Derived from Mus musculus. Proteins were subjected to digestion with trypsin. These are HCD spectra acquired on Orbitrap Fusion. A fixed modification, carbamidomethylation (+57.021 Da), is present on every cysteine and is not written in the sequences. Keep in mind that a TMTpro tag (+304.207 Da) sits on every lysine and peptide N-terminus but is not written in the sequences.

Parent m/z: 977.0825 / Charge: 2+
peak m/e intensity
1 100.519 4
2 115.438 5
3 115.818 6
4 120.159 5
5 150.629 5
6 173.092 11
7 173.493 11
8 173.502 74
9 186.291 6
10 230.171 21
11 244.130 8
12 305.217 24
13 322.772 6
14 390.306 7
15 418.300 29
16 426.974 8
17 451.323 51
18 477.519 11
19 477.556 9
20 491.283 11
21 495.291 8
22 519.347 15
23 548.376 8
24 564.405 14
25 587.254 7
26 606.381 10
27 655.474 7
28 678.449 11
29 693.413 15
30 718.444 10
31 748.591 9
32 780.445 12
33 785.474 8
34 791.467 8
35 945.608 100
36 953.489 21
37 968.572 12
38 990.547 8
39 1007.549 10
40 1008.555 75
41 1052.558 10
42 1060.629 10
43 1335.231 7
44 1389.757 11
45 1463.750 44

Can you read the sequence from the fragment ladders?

The 2+ precursor at m/z 977.0825 corresponds to a neutral mass of 1952.150 Da.

With water plus a proton (19.018) as the starting point, the y ladder from the C-terminus reads:
y1 451.323: +432.305 = K(+304.21)
y2 564.405: +113.082 = L/I
y3 678.449: +114.044 = N
y ion 945.608: +267.159 = a gap, left open
y ion 1060.629: +115.021 = D
Mass difference, last y ion to MH+: 892.53 = a gap, left open

Here is the b series, read from the N-terminus and starting from a proton (1.007):
b1 418.300: +417.293 = L/I with the terminal +304.21
b2 519.347: +101.047 = T
b3 606.381: +87.034 = S
b4 693.413: +87.032 = S
b5 780.445: +87.032 = S
b7 1008.555: +228.110 = a gap, perhaps D + L/I, or E + V, or M + P
b ion 1389.757: +381.202 = a gap, left open
Going from the last b ion to the whole peptide (MH+ minus water): 545.39 = a gap, perhaps K(+304.21) + L/I

Joining the ladders at b 780.445 and y 1060.629: 113.09 = L/I

What the steps support is LTSSSLD[267.159 Da]NLK; they leave the rest open. L = Leu or Ile.

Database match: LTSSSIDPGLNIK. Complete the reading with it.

PGL weighs 267.158, for the gap of 267.159.
Peptide mass: 1952.144 Da (calculated).

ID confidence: 99%
Ion assignments: cleaved tag (305.22) | a1 (390.31) | b1 (418.30) | y1 (451.32) | internal-PGLNI (495.29) | b2 (519.35) | y2 (564.41) | b3 (606.38) | y3 (678.45) | b4 (693.41) | b5 (780.45) | y6 (945.61) | parent-NH3 2+ (968.57) | b7-H2O (990.55) | b7 (1008.56) | y7 (1060.63) | b11 (1389.76)